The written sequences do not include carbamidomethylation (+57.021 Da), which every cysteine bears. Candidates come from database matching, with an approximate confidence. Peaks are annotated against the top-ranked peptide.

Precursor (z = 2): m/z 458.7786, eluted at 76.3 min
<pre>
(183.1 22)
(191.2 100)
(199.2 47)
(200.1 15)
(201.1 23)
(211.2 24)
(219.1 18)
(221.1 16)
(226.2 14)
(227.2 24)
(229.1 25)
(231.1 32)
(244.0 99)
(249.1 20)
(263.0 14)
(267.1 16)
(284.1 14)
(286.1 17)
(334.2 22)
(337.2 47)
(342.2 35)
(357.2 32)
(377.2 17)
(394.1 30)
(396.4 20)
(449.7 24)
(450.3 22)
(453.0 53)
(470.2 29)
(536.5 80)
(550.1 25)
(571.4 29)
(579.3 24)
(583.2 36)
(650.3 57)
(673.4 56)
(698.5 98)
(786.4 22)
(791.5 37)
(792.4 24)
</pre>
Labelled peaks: 191.2 [a2]; 244.0 [y2]; 698.5 [y6]; 673.4 [b6]; 583.2 [y5]; 357.2 [y3]; 470.2 [y4]; 449.7 [prec-H2O++]; 201.1 [b2-H2O]; 334.2 [b3]; 219.1 [b2]; 226.2 [y2-H2O]
Proposed peptides:
1. AFDLLLPK: 0.99
Modifications: none
Chemical formula: C45H73N9O11
Calculated mass: 915.5430 Da
Mass error: -0.3 ppm
Share of listed intensity explained: 40%
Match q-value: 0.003
Protein: Adenylosuccinate lyase (Adsl, P54822)
Precursor neutral mass: 915.543 Da
Peptide ends: one end was not made by the enzyme

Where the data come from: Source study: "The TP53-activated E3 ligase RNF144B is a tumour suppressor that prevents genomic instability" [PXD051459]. The sample originates from Mus musculus. Recorded for this sample: material: oncogene-expressing (E1A, HRas G12V) mouse embryonic fibroblasts; genotype: control shRNA (Renilla); medium: DMEM with 10% FBS. Digestion enzyme: trypsin. Peptides were fragmented with HCD and the spectra were recorded on Orbitrap Eclipse. Fragments were measured at unit resolution, so match them within 0.5 m/z.